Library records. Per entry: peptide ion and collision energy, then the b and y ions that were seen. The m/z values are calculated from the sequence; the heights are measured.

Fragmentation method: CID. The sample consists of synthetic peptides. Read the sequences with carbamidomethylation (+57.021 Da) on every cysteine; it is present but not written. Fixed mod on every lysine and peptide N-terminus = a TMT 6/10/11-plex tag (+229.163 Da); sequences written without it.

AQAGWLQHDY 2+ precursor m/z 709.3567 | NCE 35
- 989.448=10 y8
- 984.546=679 b7
- 918.410=20 y7
- 861.389=10 y6
- 856.488=330 b6
- 743.404=270 b5
- 675.310=50 y5
- 618.820=999 b9(2+)
- 562.226=110 y4
- 561.306=130 b8(2+)
- 557.324=80 b4
- 500.303=50 b3
- 434.167=200 y3
- 429.266=50 b2
- 301.207=20 b1
- 297.108=10 y2

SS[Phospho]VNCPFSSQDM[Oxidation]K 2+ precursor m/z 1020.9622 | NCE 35
- 1557.724=40 y11
- 1518.613=80 b11
- 1458.656=40 y10
- 1403.586=20 b10
- 1344.613=40 y9
- 1184.582=150 y8
- 1101.464=30 b7
- 1087.529=20 y7
- 954.395=190 b6
- 940.461=999 y6
- 862.865=20 y12(2+)
- 857.343=80 b5
- 853.429=40 y5
- 766.397=40 y4
- 697.312=60 b4
- 672.810=20 y9(2+)
- 638.338=10 y3
- 583.269=10 b3
- 523.311=140 y2
- 484.201=20 b2
- 376.276=50 y1

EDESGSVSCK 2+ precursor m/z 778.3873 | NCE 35
- 1197.562=350 y9
- 1180.499=110 b9
- 1082.535=829 y8
- 1020.468=110 b8
- 953.492=709 y7
- 933.436=230 b7
- 866.460=320 y6
- 834.368=240 b6
- 809.439=220 y5
- 747.336=450 b5
- 722.407=230 y4
- 690.314=220 b4
- 623.338=629 y3
- 603.282=490 b3
- 536.306=190 y2
- 474.240=999 b2
- 376.276=250 y1
- 359.213=260 b1

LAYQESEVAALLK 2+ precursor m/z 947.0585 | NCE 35
- 1550.863=719 y12
- 1517.841=519 b12
- 1479.826=609 y11
- 1404.757=849 b11
- 1316.762=539 y10
- 1291.673=809 b10
- 1220.636=699 b9
- 1188.704=509 y9
- 1149.599=799 b8
- 1059.661=809 y8
- 1050.531=879 b7
- 972.629=200 y7
- 921.488=320 b6
- 843.586=549 y6
- 834.456=909 b5
- 744.518=999 y5
- 705.413=549 b4
- 673.481=769 y4
- 602.444=669 y3
- 594.855=90 y9(2+)
- 577.355=410 b3
- 530.334=10 y8(2+)
- 489.360=699 y2
- 414.291=559 b2
- 376.276=669 y1
- 343.254=290 b1